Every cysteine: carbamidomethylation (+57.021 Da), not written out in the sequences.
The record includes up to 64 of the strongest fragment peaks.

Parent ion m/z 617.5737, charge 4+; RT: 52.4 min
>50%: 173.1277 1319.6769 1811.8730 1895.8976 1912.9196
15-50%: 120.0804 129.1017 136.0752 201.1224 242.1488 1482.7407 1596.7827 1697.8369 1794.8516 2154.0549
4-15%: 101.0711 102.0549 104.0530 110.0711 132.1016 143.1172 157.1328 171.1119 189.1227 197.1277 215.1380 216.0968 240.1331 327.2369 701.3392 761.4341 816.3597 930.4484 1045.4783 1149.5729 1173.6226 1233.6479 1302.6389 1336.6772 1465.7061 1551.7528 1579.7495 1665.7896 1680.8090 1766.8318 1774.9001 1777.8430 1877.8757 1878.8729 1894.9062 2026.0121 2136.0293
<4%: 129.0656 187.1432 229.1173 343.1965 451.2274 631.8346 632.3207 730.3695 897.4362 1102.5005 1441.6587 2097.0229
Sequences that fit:
#1 SIIGAITNTNYGICLDSRRSKQ (confidence 99%)
Modifications: only the fixed ones; Calculated monoisotopic mass: 2466.2649 Da; Precursor mass error: +0.3 ppm; Intensity explained: 77%; Bond coverage: 13 of 21; From protein: Colipase (Clps, Q9CQC2); Organism: Mus musculus; Neutral mass: 2466.266 Da; Residues the ladder does not order: S1-I2, C14-D16, S17-Q22
Fragment assignments: 1912.9196: y_16+; 173.1277: a_2+; 1319.6769: y_11+; 1811.8730: y_15+; 1895.8976: y_16-NH3+; 1482.7407: y_12+; 1596.7827: y_13+; 1697.8369: y_14+; 201.1224: b_2+; 1794.8516: y_15-NH3+; 136.0752: immonium Y; 242.1488: internal-IGA; 2154.0549: y_19+; 761.4341: y_6+; 1149.5729: y_9+; 171.1119: internal-IG; 1680.8090: y_14-NH3+; 1579.7495: y_13-NH3+; 2026.0121: y_17+; 1894.9062: y_16-H2O+; 143.1172: internal-IG-CO; 216.0968: internal-TN; 215.1380: internal-IT; 197.1277: internal-IT-H2O; 101.0711: immonium Q; 1465.7061: y_12-NH3+; 631.8346: y_10++; 2097.0229: y_18+; 229.1173: internal-LD; 343.1965: internal-GAIT; 129.0656: y_1-H2O+; 187.1432: internal-IT-CO; 897.4362: y_15-H2O++

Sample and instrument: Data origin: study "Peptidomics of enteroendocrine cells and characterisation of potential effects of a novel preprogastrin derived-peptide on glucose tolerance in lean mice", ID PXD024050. Sampled organism(s): Mus musculus. Enzyme: none (no digestion step). The mass spectrometer used for acquisition was Q Exactive.